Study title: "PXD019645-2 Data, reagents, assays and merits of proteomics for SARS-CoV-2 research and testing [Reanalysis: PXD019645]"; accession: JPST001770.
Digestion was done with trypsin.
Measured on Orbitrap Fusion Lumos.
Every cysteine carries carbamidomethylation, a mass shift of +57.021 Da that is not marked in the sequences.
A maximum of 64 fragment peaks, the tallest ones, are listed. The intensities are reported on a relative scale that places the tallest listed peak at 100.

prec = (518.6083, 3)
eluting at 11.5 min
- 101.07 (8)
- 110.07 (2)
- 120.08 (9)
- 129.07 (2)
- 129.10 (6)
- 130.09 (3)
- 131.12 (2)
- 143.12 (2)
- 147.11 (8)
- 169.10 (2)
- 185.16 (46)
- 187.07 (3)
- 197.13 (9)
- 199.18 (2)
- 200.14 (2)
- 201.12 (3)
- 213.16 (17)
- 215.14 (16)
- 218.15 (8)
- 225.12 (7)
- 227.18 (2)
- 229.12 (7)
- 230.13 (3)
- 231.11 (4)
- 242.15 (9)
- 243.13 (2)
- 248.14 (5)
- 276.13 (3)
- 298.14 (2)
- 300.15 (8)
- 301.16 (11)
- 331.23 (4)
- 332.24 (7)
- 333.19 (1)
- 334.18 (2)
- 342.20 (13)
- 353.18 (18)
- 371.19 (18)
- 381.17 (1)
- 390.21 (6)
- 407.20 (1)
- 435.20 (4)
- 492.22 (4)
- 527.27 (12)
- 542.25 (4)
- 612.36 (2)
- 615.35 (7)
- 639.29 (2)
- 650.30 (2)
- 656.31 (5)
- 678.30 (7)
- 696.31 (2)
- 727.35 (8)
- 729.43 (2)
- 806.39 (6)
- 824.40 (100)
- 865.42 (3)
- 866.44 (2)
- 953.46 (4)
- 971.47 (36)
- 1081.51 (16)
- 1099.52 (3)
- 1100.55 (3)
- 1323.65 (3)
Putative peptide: LVEIQFPAEHGWK, probability 99%
Formula: C74H108N18O19
Cleavages seen: 11 of 12
Residues the ladder does not order: L1-V2
Fragment annotation: 147.11 = y1 +K | 333.19 = y2 +W | 390.21 = y3 +G | 527.27 = y4 +H | 656.31 = y5 +E | 727.35 = y6 +A | 824.40 = y7 +P | 971.47 = y8 +F | 1099.52 = y9 +Q | 213.16 = b2 +LV | 342.20 = b3 +E | 129.10 = y1-H2O | 130.09 = y1-NH3 | 639.29 = y5-NH3 | 806.39 = y7-H2O | 953.46 = y8-H2O | 1081.51 = y9-H2O | 1323.65 = y11-H2O | 185.16 = a2 | 169.10 = internal PA | 201.12 = internal VE-CO | 215.14 = internal EI-CO | 225.12 = internal EI-H2O | 229.12 = internal VE | 242.15 = internal IQ | 243.13 = internal EI | 248.14 = internal QF-CO | 276.13 = internal QF | 298.14 = internal PAE | 353.18 = internal EIQ-H2O | 371.19 = internal EIQ | 381.17 = internal HGW | 435.20 = internal PAEH | 492.22 = internal PAEHG | 678.30 = internal PAEHGW | 101.07 = Imm-Q | 110.07 = Imm-H | 120.08 = Imm-F